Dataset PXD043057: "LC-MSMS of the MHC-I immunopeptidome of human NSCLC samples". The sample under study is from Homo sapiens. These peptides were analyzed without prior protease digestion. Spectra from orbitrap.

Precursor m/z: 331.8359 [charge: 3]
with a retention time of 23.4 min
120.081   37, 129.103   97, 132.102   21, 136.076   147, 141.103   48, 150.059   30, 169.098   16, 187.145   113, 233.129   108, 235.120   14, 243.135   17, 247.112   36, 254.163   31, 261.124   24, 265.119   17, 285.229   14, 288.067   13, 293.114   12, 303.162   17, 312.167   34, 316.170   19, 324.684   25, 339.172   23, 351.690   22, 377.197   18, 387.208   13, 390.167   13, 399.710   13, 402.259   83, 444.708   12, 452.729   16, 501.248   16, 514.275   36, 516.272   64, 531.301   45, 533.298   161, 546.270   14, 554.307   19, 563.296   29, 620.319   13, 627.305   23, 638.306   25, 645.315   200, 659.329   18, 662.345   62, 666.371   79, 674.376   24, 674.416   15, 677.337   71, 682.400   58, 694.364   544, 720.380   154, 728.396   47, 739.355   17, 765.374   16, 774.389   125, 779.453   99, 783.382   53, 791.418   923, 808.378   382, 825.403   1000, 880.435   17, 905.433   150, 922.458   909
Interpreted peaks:
136.076: imm Y
141.103: a2
150.059: y1
169.098: b2
233.129: int(PY-CO)
261.124: int(PY)
265.119: int(YE-CO)
293.114: int(YE)
377.197: y3
387.208: b6(2+)
390.167: int(PYE)
452.729: y7-H2O(2+)
516.272: y4-NH3
533.298: y4
546.270: int(PYER)
645.315: y5-NH3
662.345: y5
808.378: y6-NH3
825.403: y6
905.433: y7-NH3
922.458: y7
Best match: APYERRAM, confident, 99%
Calculated mass: 992.4862 Da
Matched intensity: 52%
Backbone bonds with an ion: 7 of 7
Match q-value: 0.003
Source protein: Large ribosomal subunit protein eL36 (RPL36, Q9Y3U8)
Residues: 51-58
Protein's organism: Homo sapiens
Order taken from the database: none